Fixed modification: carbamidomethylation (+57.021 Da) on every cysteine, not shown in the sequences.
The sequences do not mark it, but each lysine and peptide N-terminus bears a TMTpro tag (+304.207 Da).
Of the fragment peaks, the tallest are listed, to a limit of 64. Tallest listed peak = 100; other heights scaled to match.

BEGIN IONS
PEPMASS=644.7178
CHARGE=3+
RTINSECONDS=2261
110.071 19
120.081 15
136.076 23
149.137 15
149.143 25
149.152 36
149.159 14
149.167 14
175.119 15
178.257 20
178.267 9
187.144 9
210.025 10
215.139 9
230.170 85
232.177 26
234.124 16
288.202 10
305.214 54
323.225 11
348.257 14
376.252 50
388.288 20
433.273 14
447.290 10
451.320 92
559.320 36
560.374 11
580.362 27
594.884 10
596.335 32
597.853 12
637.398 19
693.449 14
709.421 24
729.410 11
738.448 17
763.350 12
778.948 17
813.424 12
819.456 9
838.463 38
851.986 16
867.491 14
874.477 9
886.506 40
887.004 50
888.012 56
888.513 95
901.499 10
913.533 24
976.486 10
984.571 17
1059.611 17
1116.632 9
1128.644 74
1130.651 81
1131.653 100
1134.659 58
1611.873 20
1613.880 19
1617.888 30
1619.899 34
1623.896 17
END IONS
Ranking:
1. AGAKEETWK (prob. 90%)
PTMs: only the fixed ones; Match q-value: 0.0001; Protein's organism: Mus musculus; Observed mass: 1931.132 Da; Order taken from the database: A3-E5
Fragment ions:
- whole tag, 305.214
- a1, 348.257
- b1, 376.252
- b2, 433.273
- y1, 451.320
- b6²⁺, 597.853
- y2, 637.398
- y3, 738.448
- y8²⁺, 778.948
- y4, 867.491

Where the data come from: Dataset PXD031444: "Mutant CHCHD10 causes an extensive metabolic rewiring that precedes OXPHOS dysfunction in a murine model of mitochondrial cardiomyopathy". The sample material stems from Mus musculus. Recorded for this sample: material: heart. Digestion: trypsin. The peptide ions were fragmented by HCD; the mass spectrometer was Orbitrap Fusion Lumos.